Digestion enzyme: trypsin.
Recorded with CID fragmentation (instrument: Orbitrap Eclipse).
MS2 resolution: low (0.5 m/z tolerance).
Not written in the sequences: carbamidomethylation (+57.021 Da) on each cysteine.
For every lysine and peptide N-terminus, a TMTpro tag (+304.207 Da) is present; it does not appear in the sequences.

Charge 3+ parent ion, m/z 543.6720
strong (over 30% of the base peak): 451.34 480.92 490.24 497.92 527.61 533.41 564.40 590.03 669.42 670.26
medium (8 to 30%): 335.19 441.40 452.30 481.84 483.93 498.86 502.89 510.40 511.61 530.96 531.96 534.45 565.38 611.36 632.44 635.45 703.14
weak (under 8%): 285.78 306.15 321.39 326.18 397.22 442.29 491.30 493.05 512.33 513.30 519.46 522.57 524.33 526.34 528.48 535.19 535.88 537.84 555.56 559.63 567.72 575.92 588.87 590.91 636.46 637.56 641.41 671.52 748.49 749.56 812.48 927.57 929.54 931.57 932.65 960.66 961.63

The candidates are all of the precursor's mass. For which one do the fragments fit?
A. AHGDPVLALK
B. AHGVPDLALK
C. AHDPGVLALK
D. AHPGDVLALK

B, AHGVPDLALK. Matched fragment ions of the b and y series: 10 for A, 14 for B, 9 for C and 12 for D.

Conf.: 99%
Ions assigned: 451.34: y(1); 564.40: y(2); 635.45: y(3); 960.66: y(6); 480.92: y(6)(2+); 513.30: b(2); 669.42: b(4); 335.19: b(4)(2+); 441.40: b(6)(2+); 497.92: b(7)(2+); 533.41: b(8)(2+); 590.03: b(9)(2+); 452.30: y(1) 13C; 565.38: y(2) 13C; 636.46: y(3) 13C; 961.63: y(6) 13C